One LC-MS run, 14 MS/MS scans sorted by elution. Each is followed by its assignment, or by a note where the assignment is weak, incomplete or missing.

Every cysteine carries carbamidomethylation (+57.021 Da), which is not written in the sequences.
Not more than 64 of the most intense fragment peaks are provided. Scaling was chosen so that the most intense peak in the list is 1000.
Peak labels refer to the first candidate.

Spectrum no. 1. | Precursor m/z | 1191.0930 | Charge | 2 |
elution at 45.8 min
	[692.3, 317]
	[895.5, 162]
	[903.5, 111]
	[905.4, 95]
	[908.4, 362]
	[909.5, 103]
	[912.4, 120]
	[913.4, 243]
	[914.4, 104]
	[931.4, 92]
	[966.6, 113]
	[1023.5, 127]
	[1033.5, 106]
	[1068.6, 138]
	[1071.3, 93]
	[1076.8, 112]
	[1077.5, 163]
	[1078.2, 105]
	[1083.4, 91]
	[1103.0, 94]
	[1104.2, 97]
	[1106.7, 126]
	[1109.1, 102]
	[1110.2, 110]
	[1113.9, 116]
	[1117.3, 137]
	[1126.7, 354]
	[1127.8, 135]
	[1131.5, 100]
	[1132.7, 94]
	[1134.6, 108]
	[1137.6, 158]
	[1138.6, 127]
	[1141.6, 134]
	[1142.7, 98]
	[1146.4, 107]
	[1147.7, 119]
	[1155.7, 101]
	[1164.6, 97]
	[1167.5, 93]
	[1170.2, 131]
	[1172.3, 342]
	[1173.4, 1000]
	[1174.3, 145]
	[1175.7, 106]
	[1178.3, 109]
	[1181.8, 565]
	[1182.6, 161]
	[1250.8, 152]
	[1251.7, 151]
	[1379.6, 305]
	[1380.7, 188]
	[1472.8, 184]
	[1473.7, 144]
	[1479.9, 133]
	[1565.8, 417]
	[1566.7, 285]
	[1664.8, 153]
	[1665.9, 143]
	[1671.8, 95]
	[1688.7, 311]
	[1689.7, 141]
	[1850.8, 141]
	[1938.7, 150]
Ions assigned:
692.3: y7
903.5: b9
908.4: y9
909.5: y9 13C
1023.5: y10
1033.5: y20 2+
1131.5: b11
1137.6: y11
1138.6: y11 13C
1181.8: p-H2O 2+
1379.6: y13
1380.7: y13 13C
1565.8: y15
1566.7: y15 13C
1664.8: y16
1665.9: y16 13C
1671.8: b16-H2O
1850.8: y18
Putative peptide: N[Deamidated]ISKSGEVSVELNDTDSSAATKK
Probability: 75%
Other candidates: NISKSGEVSVELNDTDSSAATKK isolated at M+1 15%
Deamidation and a 13C precursor both add about 1 Da.

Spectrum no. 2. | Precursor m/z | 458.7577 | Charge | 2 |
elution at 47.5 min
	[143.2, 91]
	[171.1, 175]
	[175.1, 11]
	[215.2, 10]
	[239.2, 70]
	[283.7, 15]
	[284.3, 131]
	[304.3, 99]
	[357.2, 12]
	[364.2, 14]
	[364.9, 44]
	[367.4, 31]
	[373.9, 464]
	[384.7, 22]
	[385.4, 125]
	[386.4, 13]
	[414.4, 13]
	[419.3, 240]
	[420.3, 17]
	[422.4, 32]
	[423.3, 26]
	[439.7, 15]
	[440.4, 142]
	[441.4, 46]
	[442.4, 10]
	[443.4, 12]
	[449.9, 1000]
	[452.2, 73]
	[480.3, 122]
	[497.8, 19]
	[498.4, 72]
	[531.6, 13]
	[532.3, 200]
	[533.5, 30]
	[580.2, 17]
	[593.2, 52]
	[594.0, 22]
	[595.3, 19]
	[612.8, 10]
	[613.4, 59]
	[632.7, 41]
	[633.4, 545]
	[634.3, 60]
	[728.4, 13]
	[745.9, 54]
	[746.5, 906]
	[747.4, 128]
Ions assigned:
304.3: y2
367.4: b4-H2O
385.4: b4
386.4: b4 13C
419.3: y3
420.3: y3 13C
449.9: p-H2O 2+
480.3: b5-H2O
498.4: b5
532.3: y4
533.5: y4 13C
613.4: b6
Putative peptide: AISLLN[Deamidated]ER
Probability: 98%
Chemical formula: C39H69N11O14 | Precursor mass error: -1.9 ppm | Stretches of unproven order: A1-L4, E7-R8

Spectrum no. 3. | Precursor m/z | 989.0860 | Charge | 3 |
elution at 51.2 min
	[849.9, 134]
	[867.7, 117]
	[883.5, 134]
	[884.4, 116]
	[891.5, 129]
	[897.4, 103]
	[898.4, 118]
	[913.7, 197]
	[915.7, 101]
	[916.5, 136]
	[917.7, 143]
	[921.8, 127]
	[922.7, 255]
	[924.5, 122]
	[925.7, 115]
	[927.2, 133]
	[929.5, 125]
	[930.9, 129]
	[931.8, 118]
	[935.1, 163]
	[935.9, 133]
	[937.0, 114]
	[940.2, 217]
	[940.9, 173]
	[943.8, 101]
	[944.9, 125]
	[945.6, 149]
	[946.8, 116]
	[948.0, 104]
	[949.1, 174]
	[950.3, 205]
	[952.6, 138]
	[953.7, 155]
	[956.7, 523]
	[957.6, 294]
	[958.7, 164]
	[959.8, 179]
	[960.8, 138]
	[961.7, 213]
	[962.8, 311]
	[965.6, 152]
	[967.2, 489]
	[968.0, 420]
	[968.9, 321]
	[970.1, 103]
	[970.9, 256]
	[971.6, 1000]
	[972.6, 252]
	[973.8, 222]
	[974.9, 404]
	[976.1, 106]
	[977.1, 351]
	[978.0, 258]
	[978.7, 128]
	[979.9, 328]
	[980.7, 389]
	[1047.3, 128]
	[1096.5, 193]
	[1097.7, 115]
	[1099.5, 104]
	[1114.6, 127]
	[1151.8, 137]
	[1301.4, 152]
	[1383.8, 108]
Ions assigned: no ion series assigned
Putative peptide: none found

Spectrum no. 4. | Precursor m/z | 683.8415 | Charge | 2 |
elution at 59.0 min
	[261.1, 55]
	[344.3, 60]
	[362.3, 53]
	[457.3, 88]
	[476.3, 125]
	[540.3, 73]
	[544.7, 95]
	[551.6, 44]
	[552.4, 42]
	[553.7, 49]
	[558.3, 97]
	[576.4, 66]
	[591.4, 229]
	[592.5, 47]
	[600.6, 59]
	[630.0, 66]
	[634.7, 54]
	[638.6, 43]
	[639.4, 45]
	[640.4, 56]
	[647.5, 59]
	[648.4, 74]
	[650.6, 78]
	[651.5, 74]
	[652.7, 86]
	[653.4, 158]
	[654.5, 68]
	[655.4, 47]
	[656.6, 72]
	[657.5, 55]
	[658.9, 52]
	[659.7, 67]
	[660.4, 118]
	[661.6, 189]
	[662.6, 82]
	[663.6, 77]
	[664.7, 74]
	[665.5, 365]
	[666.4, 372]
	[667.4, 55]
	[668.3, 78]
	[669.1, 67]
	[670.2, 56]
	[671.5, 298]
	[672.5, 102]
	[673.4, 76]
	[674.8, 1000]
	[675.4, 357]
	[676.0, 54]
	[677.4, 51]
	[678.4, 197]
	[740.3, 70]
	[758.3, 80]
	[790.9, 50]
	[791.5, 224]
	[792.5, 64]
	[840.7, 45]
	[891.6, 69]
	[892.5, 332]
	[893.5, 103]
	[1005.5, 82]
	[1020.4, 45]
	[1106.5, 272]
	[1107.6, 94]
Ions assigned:
261.1: b2
344.3: b3-H2O
362.3: b3
457.3: b4-H2O
476.3: y4
558.3: b5-H2O
576.4: b5
591.4: y5
592.5: y5 13C
660.4: y6-H2O
671.5: b6-H2O
672.5: b6-H2O 13C
674.8: p-H2O 2+
678.4: y6
758.3: b7-H2O
791.5: y7
792.5: y7 13C
892.5: y8
893.5: y8 13C
1005.5: y9
1020.4: b9
1106.5: y10
1107.6: y10 13C
Putative peptide: METLTISN[Deamidated]ELSK
Probability: 99%
Chemical formula: C57H99N13O23S | Precursor mass error: -1.0 ppm | Stretches of unproven order: M1-E2, L10-K12

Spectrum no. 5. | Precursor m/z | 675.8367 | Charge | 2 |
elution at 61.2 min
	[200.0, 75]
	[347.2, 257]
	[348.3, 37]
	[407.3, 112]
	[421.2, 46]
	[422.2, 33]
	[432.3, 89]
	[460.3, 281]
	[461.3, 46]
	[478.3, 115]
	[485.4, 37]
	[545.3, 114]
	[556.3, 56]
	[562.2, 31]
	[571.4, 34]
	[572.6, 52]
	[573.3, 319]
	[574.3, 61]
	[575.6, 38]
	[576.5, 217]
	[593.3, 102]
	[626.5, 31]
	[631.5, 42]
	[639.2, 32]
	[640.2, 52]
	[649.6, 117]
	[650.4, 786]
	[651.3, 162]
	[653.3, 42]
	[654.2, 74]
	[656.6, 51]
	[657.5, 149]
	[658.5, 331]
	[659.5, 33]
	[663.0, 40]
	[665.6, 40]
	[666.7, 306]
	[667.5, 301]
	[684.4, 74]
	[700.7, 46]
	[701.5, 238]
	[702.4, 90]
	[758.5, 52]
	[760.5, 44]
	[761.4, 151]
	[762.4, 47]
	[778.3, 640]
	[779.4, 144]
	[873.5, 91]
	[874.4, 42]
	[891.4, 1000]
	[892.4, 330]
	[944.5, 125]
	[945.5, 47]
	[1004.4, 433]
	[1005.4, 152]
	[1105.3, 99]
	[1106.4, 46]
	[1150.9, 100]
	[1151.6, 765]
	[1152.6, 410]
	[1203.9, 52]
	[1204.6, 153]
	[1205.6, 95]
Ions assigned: no ion series assigned
Putative peptide: no confident match

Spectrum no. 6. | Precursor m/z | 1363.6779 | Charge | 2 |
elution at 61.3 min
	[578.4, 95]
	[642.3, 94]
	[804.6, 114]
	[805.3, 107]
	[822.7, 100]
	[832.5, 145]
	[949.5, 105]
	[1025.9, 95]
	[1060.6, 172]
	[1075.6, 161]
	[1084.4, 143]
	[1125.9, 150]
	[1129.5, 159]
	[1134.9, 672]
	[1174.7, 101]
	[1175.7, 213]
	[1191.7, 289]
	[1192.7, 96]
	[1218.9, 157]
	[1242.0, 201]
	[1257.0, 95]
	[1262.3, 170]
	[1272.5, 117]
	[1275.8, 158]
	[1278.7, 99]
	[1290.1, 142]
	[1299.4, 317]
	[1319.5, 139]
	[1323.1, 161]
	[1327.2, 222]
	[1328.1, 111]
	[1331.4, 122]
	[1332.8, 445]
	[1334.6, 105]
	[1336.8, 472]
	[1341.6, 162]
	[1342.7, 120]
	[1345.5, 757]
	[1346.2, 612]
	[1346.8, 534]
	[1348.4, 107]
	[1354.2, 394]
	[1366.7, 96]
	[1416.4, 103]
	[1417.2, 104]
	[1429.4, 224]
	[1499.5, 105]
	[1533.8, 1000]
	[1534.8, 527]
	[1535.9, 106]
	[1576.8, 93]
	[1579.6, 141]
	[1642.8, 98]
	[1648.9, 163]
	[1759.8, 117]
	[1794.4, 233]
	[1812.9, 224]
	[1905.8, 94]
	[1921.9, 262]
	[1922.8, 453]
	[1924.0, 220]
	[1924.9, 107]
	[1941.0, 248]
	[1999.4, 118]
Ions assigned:
642.3: y6-H2O
804.6: y8
1060.6: b9-NH3
1134.9: y21 2+
1174.7: y11
1191.7: y22 2+
1275.8: y12
1299.4: y24 2+
1332.8: y13
1354.2: p-H2O 2+
1366.7: a12
1534.8: y15
1535.9: y15 13C
1812.9: y17
1922.8: b17
1941.0: y18
Putative peptide: ENTITVQQYDSN[Deamidated]GTKLEGSAVEITK
Probability: 80%
Other candidates: ENTITVQQ[Deamidated]YDSNGTKLEGSAVEITK 10%

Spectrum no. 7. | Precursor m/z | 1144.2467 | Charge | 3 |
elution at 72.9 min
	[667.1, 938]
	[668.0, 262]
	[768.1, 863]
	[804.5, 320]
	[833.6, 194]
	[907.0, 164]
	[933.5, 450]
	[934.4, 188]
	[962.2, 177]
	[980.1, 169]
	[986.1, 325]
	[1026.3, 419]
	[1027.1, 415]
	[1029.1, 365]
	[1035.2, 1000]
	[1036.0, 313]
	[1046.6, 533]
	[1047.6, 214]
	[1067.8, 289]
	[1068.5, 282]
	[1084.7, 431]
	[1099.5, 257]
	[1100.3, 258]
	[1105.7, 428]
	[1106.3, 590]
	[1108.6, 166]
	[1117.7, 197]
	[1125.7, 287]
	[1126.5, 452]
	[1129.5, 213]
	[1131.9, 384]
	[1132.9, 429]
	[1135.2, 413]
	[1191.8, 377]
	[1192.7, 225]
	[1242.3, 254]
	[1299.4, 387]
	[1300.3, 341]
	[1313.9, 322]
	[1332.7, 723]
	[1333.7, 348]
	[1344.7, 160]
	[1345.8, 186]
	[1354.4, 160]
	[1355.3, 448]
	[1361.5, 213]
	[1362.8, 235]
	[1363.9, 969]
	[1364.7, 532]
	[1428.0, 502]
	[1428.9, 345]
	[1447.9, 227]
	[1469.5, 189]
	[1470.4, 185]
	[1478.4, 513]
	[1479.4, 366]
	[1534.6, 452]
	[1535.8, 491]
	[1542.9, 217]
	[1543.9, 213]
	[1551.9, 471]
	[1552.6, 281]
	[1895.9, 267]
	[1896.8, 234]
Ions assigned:
667.1: y13 2+
768.1: y15 2+
804.5: y8
833.6: b7
907.0: y17 2+
933.5: y9
934.4: y9 13C
962.2: y18-H2O 2+
986.1: y27 3+
1035.2: y19 2+
1046.6: y10
1047.6: y10 13C
1084.7: y20 2+
1105.7: y30 3+
1135.2: y21 2+
1191.8: y22 2+
1242.3: y23 2+
1299.4: y24 2+
1313.9: b23 2+
1332.7: y13
1333.7: y13 13C
1344.7: b12-NH3
1361.5: b12
1363.9: y25 2+
1428.0: y26 2+
1447.9: y14
1478.4: y27 2+
1534.6: y15
1542.9: y28-H2O 2+
1551.9: y28 2+
1895.9: b16
1896.8: b16 13C
Putative peptide: DLVFTKENTITVQQYDSN[Deamidated]GTKLEGSAVEITK isolated at M+1
Probability: 80%
Other candidates: DLVFTKEN[Deamidated]TITVQQYDSN[Deamidated]GTKLEGSAVEITK 5%

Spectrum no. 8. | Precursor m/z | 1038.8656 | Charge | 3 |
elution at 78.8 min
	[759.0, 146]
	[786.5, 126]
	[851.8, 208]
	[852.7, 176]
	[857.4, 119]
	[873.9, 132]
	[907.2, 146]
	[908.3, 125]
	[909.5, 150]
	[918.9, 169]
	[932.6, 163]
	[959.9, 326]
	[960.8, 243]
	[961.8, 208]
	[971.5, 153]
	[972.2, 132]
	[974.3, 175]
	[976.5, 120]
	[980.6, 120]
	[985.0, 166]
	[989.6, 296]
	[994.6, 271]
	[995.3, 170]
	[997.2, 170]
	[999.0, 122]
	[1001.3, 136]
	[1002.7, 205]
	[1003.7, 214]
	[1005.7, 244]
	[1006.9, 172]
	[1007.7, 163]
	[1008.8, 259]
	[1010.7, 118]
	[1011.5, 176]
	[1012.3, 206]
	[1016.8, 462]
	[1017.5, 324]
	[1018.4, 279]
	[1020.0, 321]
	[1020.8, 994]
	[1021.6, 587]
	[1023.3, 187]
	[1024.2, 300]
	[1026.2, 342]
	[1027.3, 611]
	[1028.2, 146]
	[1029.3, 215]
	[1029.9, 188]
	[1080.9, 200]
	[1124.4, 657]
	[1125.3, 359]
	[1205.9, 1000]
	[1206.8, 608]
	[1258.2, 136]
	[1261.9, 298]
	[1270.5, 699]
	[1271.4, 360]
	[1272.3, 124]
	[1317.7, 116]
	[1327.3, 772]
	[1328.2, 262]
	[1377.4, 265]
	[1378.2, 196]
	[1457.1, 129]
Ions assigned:
759.0: y14 2+
786.5: y7-NH3
909.5: y17 2+
932.6: y8
959.9: y18 2+
1016.8: y19 2+
1080.9: y20 2+
1124.4: y21 2+
1205.9: y22 2+ or b23 2+
1270.5: y23 2+
1377.4: y25 2+
Putative peptide: SNGTTLEYSQITDADNATKAVETLKNSIK isolated at M+2
Probability: 50%
Other candidates: SN[Deamidated]GTTLEYSQITDADNATKAVETLKNSIK isolated at M+1 20%; SNGTTLEYSQ[Deamidated]ITDADNATKAVETLKNSIK isolated at M+1 15%
Deamidation and a 13C precursor both add about 1 Da.

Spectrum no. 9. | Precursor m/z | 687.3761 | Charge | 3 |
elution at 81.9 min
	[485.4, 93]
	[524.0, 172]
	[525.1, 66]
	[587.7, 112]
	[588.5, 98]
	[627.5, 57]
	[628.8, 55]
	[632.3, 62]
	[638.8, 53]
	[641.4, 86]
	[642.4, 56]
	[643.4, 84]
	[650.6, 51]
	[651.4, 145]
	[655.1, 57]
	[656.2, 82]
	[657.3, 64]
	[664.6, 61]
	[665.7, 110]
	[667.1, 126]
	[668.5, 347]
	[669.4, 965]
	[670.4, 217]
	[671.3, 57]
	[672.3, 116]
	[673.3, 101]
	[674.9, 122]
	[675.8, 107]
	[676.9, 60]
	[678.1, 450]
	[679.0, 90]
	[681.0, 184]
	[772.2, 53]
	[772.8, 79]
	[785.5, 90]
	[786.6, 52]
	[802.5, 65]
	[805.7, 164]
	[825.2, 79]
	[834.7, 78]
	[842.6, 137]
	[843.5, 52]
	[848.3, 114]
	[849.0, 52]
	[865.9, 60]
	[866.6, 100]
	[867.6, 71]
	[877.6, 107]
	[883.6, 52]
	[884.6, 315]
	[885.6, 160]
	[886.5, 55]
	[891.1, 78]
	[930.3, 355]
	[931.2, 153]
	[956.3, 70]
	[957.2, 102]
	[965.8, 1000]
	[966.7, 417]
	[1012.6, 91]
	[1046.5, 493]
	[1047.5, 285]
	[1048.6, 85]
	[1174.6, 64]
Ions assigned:
524.0: y9 2+
587.7: y10 2+
672.3: b7
681.0: p-H2O 3+
785.5: b8
786.6: b8 13C
802.5: y7
834.7: b16 2+
865.9: y15 2+
884.6: b9
885.6: b9 13C
891.1: b17 2+
930.3: y17 2+
965.8: y18 2+
1012.6: b10
1046.5: y9
1047.5: y9 13C
1174.6: y10
Putative peptide: KAGATGWLVKPFNPEALMK isolated at M+2
Probability: 98%
Chemical formula: C96H152N24O24S | Stretches of unproven order: G3-A4, T5-W7, P11-F12, N13-A16, M18-K19

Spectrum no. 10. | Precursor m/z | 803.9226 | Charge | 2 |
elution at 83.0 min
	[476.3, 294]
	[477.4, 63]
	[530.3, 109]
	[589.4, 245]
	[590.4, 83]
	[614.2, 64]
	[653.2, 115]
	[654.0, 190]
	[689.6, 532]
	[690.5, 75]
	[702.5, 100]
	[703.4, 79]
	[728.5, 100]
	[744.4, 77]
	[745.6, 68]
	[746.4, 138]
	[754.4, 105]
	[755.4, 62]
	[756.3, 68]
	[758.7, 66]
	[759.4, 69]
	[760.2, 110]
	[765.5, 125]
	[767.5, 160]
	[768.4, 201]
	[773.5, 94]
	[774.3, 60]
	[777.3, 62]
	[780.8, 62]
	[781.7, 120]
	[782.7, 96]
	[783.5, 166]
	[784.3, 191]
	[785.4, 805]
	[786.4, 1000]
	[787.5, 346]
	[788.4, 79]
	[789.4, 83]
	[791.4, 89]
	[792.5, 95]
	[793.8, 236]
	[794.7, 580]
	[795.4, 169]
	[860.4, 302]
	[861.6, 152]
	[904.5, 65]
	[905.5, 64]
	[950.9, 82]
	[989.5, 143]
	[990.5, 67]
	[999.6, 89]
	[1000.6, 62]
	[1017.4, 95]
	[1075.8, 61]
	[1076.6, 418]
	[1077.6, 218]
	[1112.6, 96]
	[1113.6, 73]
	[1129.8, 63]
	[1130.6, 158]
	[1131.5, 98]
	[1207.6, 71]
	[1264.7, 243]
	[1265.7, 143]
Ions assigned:
476.3: y4
477.4: y4 13C
530.3: b5
589.4: y5
590.4: y5 13C
689.6: y13 2+
702.5: y6
746.4: b7
785.4: b8-H2O
786.4: y7-NH3
787.5: y7-NH3 13C
794.7: p-H2O 2+
860.4: y8
861.6: y8 13C
904.5: b9
989.5: y9 or a10
1017.4: b10
1076.6: y10
1077.6: y10 13C
1112.6: b11-H2O
1113.6: b11-H2O 13C
1130.6: b11
1131.5: b11 13C
1207.6: y11
1264.7: y12
1265.7: y12 13C
Putative peptide: DILGMSEGTIITLDK isolated at M+1
Probability: 99%
Chemical formula: C69H120N16O25S | Stretches of unproven order: D1-I2, S6-E7, G8-T9, T12-K15

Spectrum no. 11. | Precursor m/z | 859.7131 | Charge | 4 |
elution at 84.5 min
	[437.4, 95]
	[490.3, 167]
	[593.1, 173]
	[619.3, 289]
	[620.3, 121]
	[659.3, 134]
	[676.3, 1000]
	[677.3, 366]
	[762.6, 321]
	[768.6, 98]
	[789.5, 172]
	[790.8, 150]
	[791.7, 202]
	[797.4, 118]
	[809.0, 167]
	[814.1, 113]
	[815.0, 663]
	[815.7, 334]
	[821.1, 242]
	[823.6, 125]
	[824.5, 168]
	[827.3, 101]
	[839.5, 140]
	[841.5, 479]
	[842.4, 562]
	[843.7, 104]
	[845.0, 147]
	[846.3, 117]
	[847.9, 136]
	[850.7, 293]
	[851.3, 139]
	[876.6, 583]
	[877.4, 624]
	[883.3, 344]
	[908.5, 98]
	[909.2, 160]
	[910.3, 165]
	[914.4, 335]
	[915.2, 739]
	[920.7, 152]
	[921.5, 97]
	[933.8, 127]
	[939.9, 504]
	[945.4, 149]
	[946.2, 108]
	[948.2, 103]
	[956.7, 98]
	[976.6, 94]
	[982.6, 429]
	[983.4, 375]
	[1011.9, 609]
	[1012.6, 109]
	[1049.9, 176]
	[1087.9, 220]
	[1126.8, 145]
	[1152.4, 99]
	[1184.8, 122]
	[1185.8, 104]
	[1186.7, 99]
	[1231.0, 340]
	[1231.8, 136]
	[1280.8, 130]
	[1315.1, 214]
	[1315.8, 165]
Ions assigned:
490.3: y4
593.1: b11 2+
619.3: y5
620.3: y5 13C
659.3: y6-NH3
676.3: y6
677.3: y6 13C
762.6: b14 2+
789.5: y7
797.4: b23 3+
809.0: y16 2+
876.6: y8
883.3: b26 3+
910.3: b17 2+
939.9: b28 3+
945.4: b18 2+
956.7: y19 2+
982.6: b29 3+
1011.9: b30 3+
1184.8: b11
1185.8: b11 13C
1231.0: b24 2+
Putative peptide: LKDKGLDVTTLPLEPVVAPSVESAVSLGESNNR isolated at M+1
Probability: 65%
Other candidates: LKDKGLDVTTLPLEPVVAPSVESAVSLGESNN[Deamidated]R 10%; LKDKGLDVTTLPLEPVVAPSVESAVSLGESN[Deamidated]NR 10%
Deamidation and a 13C precursor both add about 1 Da.

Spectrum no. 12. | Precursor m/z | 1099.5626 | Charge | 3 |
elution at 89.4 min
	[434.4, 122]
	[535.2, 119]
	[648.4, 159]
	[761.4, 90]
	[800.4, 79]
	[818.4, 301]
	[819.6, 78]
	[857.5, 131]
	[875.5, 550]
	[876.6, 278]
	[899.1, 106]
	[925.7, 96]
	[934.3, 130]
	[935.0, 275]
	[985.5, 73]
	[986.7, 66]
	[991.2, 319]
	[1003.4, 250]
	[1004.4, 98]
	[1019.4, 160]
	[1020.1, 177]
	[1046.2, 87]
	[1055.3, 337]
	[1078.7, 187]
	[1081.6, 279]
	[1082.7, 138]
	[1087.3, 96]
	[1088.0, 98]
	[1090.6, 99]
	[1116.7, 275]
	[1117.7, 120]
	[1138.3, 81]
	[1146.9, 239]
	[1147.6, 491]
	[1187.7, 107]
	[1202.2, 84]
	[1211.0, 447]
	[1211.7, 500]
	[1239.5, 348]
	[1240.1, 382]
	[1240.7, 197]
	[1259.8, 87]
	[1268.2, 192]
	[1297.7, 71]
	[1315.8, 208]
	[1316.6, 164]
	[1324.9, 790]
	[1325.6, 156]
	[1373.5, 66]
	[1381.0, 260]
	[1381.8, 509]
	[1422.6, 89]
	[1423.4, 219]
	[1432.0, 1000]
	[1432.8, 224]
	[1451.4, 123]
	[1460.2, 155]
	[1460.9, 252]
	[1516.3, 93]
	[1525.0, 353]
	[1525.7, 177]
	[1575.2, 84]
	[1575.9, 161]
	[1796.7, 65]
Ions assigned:
535.2: y5
648.4: y6
761.4: y7
818.4: y8
819.6: y8 13C
857.5: y9-H2O
875.5: y9
876.6: y9 13C
899.1: b17 2+
934.3: b18 2+
985.5: y10-H2O
991.2: b19 2+
1003.4: y10
1004.4: y10 13C
1019.4: b20 2+
1046.2: b21-H2O 2+
1055.3: b21 2+
1081.6: b22-H2O 2+
1090.6: b22 2+
1116.7: y11
1117.7: y11 13C
1138.3: b23-H2O 2+
1146.9: b23 2+
1187.7: y12
1202.2: b24-H2O 2+
1211.0: b24 2+
1240.1: b25 2+
1268.2: b26 2+
1297.7: y14-H2O
1315.8: y14 or b27-H2O 2+
1324.9: b27 2+
1381.0: b28 2+
1432.0: b29 2+
1451.4: b30-H2O 2+
1460.2: b30 2+
1460.9: y30 2+
1516.3: b31-NH3 2+ or b31-H2O 2+
1525.0: b31 2+
1575.2: b32 2+
1796.7: b17
Putative peptide: DIFGQDPNKGVNPDEAVAIGAAIQGGILTGETK isolated at M+1
Probability: 65%
Other candidates: DIFGQDPNKGVN[Deamidated]PDEAVAIGAAIQGGILTGETK 10%; DIFGQ[Deamidated]DPNKGVNPDEAVAIGAAIQGGILTGETK 5%; DIFGQDPN[Deamidated]KGVNPDEAVAIGAAIQGGILTGETK 5%

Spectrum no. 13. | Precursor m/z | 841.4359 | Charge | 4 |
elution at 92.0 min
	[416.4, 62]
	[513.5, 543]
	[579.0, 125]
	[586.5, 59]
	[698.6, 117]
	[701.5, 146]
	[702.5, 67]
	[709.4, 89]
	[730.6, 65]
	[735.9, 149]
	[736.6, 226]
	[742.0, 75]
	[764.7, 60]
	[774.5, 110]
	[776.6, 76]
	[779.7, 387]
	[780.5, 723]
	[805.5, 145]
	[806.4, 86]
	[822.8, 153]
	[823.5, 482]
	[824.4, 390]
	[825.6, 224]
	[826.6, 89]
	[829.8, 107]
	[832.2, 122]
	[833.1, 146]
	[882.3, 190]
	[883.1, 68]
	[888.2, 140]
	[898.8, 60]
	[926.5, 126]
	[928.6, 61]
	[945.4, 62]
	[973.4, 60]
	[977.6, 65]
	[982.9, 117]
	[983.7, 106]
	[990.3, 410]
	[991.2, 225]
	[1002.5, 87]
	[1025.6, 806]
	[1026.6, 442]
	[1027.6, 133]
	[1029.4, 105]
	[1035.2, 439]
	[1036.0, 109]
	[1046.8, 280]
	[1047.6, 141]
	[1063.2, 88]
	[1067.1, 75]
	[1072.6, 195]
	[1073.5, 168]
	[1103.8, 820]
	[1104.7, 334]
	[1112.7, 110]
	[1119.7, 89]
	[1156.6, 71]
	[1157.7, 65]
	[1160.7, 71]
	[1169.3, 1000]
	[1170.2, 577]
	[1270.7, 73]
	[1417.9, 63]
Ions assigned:
416.4: y4
513.5: y10 2+
579.0: y11 2+
586.5: y6
701.5: y7
702.5: y7 13C
882.3: b16 2+
926.5: b25 3+
928.6: y9
945.4: b26 3+
982.9: b27 3+
990.3: b18 2+
1025.6: y10
1026.6: y10 13C
1035.2: b29 3+
1046.8: b19 2+
1072.6: b30 3+ or y30 3+
1103.8: b20 2+
1156.6: y11
1157.7: y11 13C
1169.3: b21 2+
1270.7: y12
Putative peptide: FKEAVGQGDKDFDLVITDINMPNLDGIGVIK isolated at M+1
Probability: 35%
Other candidates: FKEAVGQ[Deamidated]GDKDFDLVITDINMPNLDGIGVIK 30%; FKEAVGQGDKDFDLVITDIN[Deamidated]MPNLDGIGVIK 10%

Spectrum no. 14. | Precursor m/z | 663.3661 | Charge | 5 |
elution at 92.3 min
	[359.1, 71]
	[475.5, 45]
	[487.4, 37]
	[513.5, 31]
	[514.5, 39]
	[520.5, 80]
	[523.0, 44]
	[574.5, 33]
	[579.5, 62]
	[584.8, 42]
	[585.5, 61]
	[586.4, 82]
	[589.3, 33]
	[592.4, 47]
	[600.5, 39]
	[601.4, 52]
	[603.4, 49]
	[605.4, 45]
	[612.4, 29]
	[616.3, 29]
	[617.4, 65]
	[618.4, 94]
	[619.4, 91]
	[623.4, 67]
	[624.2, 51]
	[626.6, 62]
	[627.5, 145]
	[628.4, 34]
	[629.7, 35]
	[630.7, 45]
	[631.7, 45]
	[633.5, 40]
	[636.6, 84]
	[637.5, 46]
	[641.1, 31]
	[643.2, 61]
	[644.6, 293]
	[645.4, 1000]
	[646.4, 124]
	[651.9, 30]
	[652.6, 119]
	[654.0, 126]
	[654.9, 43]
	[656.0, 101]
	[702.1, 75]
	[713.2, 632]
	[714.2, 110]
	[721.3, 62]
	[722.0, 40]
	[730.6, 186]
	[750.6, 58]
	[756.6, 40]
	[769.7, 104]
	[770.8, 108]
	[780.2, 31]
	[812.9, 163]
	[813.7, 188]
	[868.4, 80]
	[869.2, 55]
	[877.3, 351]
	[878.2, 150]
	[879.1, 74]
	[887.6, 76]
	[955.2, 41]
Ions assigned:
618.4: y17 3+
645.4: b12 2+
713.2: y13 2+
730.6: b14 2+
769.7: y14 2+
770.8: b15-H2O 2+
812.9: y15 2+
877.3: y16 2+
Putative peptide: VDTDKEQDISSAIGVQSLPTILFIPVDGKPK isolated at M+2
Probability: 70%

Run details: The sample was prepared from Borreliella burgdorferi. Cell lysate separated on 10-40% glycerol gradient into 20 fractions; filter-aided SDS/urea digestion with trypsin, C18 desalting; nanoAcquity BEH C18 nanoLC, LTQ Orbitrap Velos, top-10 data-dependent CID, label-free. The protease here was trypsin. Fragmentation was carried out by CID, with LTQ Orbitrap Velos as the instrument. MS2 resolution: low (0.5 m/z tolerance).